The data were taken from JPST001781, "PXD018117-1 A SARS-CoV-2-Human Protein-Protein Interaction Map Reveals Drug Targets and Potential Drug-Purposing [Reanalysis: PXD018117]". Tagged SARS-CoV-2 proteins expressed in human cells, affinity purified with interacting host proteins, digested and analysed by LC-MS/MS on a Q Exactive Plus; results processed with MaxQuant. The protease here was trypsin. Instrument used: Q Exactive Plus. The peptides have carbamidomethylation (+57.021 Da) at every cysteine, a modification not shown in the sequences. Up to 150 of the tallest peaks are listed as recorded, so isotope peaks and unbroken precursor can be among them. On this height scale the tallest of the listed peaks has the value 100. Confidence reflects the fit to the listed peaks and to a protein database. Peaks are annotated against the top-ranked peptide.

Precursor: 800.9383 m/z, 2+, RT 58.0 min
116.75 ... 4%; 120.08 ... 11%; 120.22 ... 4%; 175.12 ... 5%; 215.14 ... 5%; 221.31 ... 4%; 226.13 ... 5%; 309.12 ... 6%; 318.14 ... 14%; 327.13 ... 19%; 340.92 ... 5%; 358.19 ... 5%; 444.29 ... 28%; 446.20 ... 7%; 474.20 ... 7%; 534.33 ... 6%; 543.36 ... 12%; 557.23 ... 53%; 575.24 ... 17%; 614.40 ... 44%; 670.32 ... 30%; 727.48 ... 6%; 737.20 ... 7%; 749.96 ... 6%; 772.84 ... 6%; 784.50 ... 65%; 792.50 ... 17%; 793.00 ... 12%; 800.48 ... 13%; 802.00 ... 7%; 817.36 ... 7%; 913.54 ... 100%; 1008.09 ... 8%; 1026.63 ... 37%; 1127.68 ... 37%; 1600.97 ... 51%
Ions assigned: 175.12 = y1 +R; 444.29 = y4 +GVI; 543.36 = y5 +V; 614.40 = y6 +A; 727.48 = y7 +L; 784.50 = y8 +G; 913.54 = y9 +E; 1026.63 = y10 +I; 1127.68 = y11 +T; 327.13 = b3 +(pyro)-QQS; 474.20 = b4 +F; 575.24 = b5 +T; 309.12 = b3-H2O; 557.23 = b5-H2O; 670.32 = b6-H2O; 215.14 = internal-TI; 120.08 = imm F
Call: (pyro)-QQSFTIEGLAVGVIR (confidence 99%)
Modifications: cyclisation to pyroglutamate on the N-terminus
Molecular formula: C72H117N19O22
Monoisotopic mass: 1599.8621 Da
Bonds covered: 10 of 14
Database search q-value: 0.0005
Order taken from the database: Q1-S3, G12-I14